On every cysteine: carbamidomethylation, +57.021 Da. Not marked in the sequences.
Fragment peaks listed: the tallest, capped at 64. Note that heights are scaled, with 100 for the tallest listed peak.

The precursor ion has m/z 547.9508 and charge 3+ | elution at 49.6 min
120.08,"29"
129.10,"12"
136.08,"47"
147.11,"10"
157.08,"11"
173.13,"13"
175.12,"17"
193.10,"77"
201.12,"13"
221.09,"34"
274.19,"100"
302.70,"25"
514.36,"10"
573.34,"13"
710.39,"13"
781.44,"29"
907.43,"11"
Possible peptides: {"GYAGIGDNLAHALDVR": 0.90}
Mods: none
Calculated mass: 1640.8271 Da
Cleavages seen: 6 of 15
Observed mass: 1640.831 Da
Peaks accounted for:
* 136.08 = Y immonium
* 175.12 = y1
* 193.10 = a2
* 221.09 = b2
* 274.19 = y2
* 573.34 = y5
* 710.39 = y6
* 781.44 = y7

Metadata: Conditions of this sample: organism: biofilm bacterial community (Sphingomonas, Caulobacter, Acidovorax); material: biofilm scraped from pool wall; setting: storage pool for radioactive materials in a nuclear facility. The proteins were cleaved with trypsin. Measurements were performed with Q Exactive HF as the instrument.